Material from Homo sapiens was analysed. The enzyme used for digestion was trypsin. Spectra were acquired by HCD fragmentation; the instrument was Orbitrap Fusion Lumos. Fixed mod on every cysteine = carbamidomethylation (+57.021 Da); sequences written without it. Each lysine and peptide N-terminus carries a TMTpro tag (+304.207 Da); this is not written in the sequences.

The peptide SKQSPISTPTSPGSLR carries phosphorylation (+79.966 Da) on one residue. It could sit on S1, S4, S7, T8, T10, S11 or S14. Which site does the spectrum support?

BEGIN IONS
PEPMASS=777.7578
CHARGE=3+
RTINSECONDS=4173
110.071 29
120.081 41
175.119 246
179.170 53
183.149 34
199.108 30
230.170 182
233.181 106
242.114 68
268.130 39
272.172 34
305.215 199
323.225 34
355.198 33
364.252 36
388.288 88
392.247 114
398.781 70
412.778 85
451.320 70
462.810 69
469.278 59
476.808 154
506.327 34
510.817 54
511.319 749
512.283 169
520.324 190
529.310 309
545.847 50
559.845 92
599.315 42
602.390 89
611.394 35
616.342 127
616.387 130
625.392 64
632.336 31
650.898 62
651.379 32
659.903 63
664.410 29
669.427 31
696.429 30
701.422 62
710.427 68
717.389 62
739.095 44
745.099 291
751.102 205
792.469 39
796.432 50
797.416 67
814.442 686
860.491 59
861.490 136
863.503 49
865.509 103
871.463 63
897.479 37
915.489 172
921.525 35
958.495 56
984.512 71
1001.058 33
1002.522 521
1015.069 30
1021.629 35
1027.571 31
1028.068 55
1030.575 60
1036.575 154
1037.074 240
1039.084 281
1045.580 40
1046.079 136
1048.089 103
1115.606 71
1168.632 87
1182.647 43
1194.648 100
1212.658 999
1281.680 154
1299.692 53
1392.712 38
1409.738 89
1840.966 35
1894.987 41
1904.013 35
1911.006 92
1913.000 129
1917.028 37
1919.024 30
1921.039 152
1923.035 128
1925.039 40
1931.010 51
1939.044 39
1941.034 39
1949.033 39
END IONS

S4 bears the modification, and the peptide is SKQS[Phospho]PISTPTSPGSLR. Judged by b1 at 392.247, b2 2+ at 412.778 and b3 2+ at 476.808, the fit is to S4 and not to S1. The assignment to S4 agrees with y10 at 1002.522, y11 at 1115.606 and y12 at 1212.658, while the assignment to S7 does not. The assignment to S4 agrees with y9 at 915.489, y10 at 1002.522 and y12 at 1212.658, while the assignment to T8 does not.

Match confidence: very strong
What each peak is:
  1212.658 y12
  511.319 b4-H3PO4 2+
  814.442 y8
  1002.522 y10
  529.310 y5
  745.099 p-H3PO4 3+
  175.119 y1
  305.215 cleaved tag
  915.489 y9
  512.283 y5-NH3
  476.808 b3 2+
  1281.680 y13-H3PO4
  616.387 b6-H3PO4 2+
  616.342 y6
  392.247 b1
  1194.648 y12-H2O
  559.845 b5-H3PO4 2+
  1409.738 y14-H3PO4
  412.778 b2 2+
  984.512 y10-H2O
  1115.606 y11
  710.427 b8-H3PO4 2+
  242.114 internal-SPG
  797.416 y8-NH3
  659.903 b7-H3PO4 2+
  717.389 y7
  796.432 y8-H2O
  599.315 y6-NH3
  897.479 y9-H2O
  364.252 a1
  921.525 y15-H3PO4 2+
  1021.629 b4-H3PO4
  355.198 internal-PGSL
  199.108 internal-TP